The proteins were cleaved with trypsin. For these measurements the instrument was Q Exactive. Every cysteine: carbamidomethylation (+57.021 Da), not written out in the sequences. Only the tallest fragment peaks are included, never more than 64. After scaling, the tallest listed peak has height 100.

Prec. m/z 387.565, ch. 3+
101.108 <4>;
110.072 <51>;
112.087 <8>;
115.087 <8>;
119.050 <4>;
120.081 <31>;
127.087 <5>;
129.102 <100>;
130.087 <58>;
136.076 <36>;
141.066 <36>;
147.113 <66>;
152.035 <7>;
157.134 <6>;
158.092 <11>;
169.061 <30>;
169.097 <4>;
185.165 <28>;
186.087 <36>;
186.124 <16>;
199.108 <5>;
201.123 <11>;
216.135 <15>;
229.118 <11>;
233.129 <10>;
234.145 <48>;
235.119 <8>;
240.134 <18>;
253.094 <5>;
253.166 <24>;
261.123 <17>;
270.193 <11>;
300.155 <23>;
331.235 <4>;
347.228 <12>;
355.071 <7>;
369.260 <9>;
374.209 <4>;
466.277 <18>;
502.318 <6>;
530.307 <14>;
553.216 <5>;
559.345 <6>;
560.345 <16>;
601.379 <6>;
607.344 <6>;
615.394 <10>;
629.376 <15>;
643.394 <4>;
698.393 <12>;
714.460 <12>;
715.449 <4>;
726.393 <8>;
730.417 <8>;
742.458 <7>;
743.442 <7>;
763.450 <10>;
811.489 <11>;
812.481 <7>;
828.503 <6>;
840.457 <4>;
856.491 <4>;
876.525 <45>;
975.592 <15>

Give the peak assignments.
147.113 is y1 +K; 234.145 is y2 +S; 347.228 is y3 +L; 607.344 is y5 +PY; 763.450 is y6 +R; 876.525 is y7 +L; 975.592 is y8 +V; 186.087 is b2 +AN; 129.102 is y1-H2O; 130.087 is y1-NH3; 216.135 is y2-H2O; 169.061 is b2-NH3; 158.092 is a2; 369.260 is int VLR; 374.209 is int PYL; 530.307 is int LRPY; 101.108 is imm. K; 112.087 is imm. R-NH3; 136.076 is imm. Y

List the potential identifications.
ANVLRPYLSK (confident, 99%)